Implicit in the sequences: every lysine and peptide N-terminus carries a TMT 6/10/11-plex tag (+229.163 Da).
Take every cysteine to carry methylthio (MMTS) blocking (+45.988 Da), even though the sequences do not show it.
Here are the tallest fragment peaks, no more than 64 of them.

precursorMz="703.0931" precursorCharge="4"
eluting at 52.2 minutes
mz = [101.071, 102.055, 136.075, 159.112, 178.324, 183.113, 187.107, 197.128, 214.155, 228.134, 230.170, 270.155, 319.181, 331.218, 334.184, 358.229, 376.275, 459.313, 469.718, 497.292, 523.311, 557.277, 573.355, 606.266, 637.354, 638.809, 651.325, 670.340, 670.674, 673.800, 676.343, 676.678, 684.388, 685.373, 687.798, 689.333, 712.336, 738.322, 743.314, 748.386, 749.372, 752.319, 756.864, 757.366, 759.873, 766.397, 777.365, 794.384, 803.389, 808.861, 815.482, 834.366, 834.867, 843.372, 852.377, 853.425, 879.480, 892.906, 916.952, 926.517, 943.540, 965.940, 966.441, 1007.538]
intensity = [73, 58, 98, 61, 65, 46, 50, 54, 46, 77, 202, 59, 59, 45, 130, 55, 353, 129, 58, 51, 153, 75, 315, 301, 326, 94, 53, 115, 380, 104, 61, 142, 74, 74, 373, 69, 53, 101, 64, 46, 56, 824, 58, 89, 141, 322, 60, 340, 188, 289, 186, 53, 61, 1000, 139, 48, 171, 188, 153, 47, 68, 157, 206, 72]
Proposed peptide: QAARS(ph)DSGEYELSVQIENM(ox)K [0.75]; alternatively QAARSDS(ph)GEYELSVQIENM(ox)K [0.25]
Protein: Myosin-binding protein C, fast-type (Mybpc2, Q5XKE0); Measured neutral mass: 2808.343 Da
Peaks accounted for (first sequence): 843.372 b13-H2O^2+; 752.319 b11^2+; 687.798 b10^2+; 376.275 y1; 637.354 y3; 766.397 y4; 573.355 y3-CH4SO; 606.266 b9^2+; 808.861 b12^2+; 966.441 b15^2+ M+1; 230.170 intact tag; 803.389 b13-H3PO4^2+; 892.906 b14-H2O^2+; 815.482 y5-CH4SO; 879.480 y5; 965.940 b15^2+; 523.311 y2; 916.952 b15-H3PO4^2+; 759.873 b12-H3PO4^2+; 852.377 b13^2+; 459.313 y2-CH4SO; 136.075 imm. Y; 638.809 b10-H3PO4^2+; 228.134 internal-VQ; 557.277 b9-H3PO4^2+; 101.071 imm. Q; 1007.538 y6; 943.540 y6-CH4SO; 743.314 b11-H2O^2+; 159.112 internal-SV-CO; 319.181 y3^2+; 102.055 imm. E; 469.718 b6^2+; 749.372 y4-NH3; 358.229 b1; 187.107 internal-SV; 748.386 y4-H2O

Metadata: Species: Mus musculus. Sample conditions: strain: C57BL/6J; material: quadriceps muscle; extract: TiO2 phosphopeptide enrichment (acetyl-lysine flow-through); sex: female; mixed groups: young, aged, aged + Corylin, pooled reference. Enzyme: trypsin. Spectra were acquired on Orbitrap Fusion Lumos.